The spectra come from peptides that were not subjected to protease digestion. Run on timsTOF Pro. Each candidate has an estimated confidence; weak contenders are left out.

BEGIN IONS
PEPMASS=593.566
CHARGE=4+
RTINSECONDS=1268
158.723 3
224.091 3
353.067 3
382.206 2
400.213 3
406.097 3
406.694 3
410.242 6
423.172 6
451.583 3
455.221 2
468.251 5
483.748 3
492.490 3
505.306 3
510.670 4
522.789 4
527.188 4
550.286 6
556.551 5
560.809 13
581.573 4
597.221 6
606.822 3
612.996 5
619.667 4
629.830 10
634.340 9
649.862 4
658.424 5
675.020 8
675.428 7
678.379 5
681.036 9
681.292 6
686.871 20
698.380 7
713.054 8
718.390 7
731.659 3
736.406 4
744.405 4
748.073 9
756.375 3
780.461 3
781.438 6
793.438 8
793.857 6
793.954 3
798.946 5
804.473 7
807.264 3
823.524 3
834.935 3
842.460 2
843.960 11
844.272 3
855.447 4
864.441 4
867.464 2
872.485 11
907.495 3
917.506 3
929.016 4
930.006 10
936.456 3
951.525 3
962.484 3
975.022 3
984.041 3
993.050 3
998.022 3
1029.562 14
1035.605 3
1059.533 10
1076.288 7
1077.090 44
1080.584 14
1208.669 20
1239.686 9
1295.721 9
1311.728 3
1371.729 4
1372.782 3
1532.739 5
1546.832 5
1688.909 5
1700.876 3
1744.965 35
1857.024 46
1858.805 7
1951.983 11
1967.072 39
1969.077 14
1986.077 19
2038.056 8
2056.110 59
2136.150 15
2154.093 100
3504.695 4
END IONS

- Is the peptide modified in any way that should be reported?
  Modifications to report: none.

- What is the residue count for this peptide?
  The peptide is 20 residues long.

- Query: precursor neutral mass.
  Result 2370.235 Da; calc: (m/z − 1.00728) × 4.

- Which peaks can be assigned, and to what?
  y5 at 675.43; y6 +E at 804.47; y8 +EF at 1080.58; y9 +K at 1208.67; y10 +Y at 1371.73; y12^2+ +TI at 793.44; y13^2+ +T at 843.96; y14^2+ +G at 872.49; y15 +L at 1857.02; y15^2+ at 929.02; y16^2+ +Q at 993.05; y17 +A at 2056.11; y18^2+ +P at 1077.09; y18^3+ at 718.39; y19^4+ +S at 560.81; y16-H2O at 1967.07; y16-H2O^2+ at 984.04; y18-NH3 at 2136.15

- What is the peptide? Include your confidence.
  MSPAQLGTTIYKEFEKRKML [99%]